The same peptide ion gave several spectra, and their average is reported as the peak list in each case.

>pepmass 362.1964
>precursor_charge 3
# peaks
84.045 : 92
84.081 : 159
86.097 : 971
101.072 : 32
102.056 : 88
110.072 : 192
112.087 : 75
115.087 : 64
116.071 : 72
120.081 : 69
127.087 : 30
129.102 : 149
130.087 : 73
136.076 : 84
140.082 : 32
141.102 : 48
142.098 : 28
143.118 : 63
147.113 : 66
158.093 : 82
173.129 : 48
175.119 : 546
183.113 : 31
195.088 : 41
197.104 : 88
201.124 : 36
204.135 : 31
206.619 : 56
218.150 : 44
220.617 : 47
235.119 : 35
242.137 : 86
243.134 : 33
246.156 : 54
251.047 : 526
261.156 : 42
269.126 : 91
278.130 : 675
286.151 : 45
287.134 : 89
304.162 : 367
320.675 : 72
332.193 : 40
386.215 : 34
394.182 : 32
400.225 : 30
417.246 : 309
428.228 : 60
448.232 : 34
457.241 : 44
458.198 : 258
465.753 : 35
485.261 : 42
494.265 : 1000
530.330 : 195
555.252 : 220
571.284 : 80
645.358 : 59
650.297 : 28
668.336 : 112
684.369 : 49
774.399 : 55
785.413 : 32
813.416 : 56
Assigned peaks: 84.045 -> E-H2O immonium | 86.097 -> L/I immonium | 102.056 -> E immonium | 112.087 -> R-NH3 immonium | 127.087 -> a2 | 158.093 -> y1-NH3 | 175.119 -> y1 | 220.617 -> b4 2+ | 243.134 -> int IE | 269.126 -> b5-H2O 2+ | 278.130 -> b5 2+ | 286.151 -> y2-H2O | 287.134 -> y2-NH3 | 304.162 -> y2 | 417.246 -> y3 | 457.241 -> y7-NH3 2+ | 458.198 -> int GRED | 465.753 -> y7 2+ | 485.261 -> y8-H2O 2+ | 494.265 -> y8 2+ | 530.330 -> y4 | 555.252 -> b5 | 645.358 -> y5 | 668.336 -> b6 | 774.399 -> y6
Candidate: PGREDLIER
Confidence in the match: 0.99
Chemical formula: C45H77N15O16 | Monoisotopic mass: 1083.5673 Da | Bonds covered: 8 of 8 | Species: Escherichia coli

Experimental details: Biological source: Escherichia coli. Fragmentation | HCD.